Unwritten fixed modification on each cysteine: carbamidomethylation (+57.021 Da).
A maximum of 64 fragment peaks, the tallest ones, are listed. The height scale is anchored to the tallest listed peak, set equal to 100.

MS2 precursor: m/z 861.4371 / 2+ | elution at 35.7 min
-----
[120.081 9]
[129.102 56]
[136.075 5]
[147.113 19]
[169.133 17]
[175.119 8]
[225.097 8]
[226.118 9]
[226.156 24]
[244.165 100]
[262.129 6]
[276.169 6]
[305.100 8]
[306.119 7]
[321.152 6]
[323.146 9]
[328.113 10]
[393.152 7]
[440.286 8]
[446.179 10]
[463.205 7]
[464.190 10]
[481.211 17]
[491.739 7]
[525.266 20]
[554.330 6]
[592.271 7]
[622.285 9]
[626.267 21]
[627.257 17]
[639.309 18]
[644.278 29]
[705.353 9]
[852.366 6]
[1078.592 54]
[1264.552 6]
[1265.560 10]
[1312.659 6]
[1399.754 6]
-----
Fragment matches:
244.165 y2
129.102 y1-H2O
1078.592 y10
644.278 b6
226.156 y2-H2O
626.267 b6-H2O
525.266 internal PQIAD
147.113 y1
639.309 internal PQIADN
481.211 b5
627.257 b6-NH3
464.190 b5-NH3
1265.560 b12-NH3
226.118 internal PQ
323.146 b3
225.097 internal HS
440.286 y4
306.119 b3-NH3
393.152 b4-NH3
463.205 b5-H2O
491.739 b9²⁺
554.330 y5
852.366 b8-NH3
136.075 Imm-Y
Likeliest peptide: QGHSAYPQIADNPVPK
Assignment confidence: 65%
Other contenders: QGHSAYPQLADNPVPK, probability 35%
Measured neutral mass: 1720.860 Da

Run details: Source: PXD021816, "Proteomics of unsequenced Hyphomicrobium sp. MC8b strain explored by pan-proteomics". The sample was obtained from Hyphomicrobium sp. MC8b. Sample details: strain: MC8b; material: cells; medium: mineral minimal medium; time: exponential phase; genome: PRJEB40967. Peptides were produced with trypsin as the protease. What were the spectra measured on? Q Exactive HF.